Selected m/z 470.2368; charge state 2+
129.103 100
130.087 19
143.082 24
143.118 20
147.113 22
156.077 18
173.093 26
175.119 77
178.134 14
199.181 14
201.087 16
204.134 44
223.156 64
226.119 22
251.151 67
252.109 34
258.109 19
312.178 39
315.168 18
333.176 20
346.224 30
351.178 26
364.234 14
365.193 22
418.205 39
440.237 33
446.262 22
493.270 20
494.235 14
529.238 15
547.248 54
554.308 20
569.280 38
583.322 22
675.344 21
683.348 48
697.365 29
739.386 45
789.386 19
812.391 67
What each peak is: 175.119 y1 +R | 440.237 y4 +GHA | 569.280 y5 +E | 739.386 y7 +GL | 201.087 b2 +AE | 258.109 b3 +G | 333.176 y6-NH3^2 | 173.093 a2
Proposed peptide: AEGLEGHAR (confidence 0.99)
Molecular formula: C38H62N14O14
Monoisotopic mass: 938.4570 Da
Error: +2.2 ppm
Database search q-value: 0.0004
Probable second peptide in the scan: HLLEQNKENER (3+, m/z 470.58): 251.151 b2 | 364.234 b3 | 418.205 y3 | 547.248 y4 | 675.344 y5 | 789.386 y6

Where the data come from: The sample derives from Moorella thermoacetica ATCC 39073. Proteins extracted with 1% SDS and 8 M urea, sonicated, trypsin digested, C18 spin column cleanup; EASY-nano-LC 1200 coupled to Orbitrap Fusion Lumos, DDA, label-free. Experimental condition: strain: ATCC 39073. Proteins were proteolysed with trypsin. The spectra come from Orbitrap Fusion Lumos, and fragmentation was by HCD.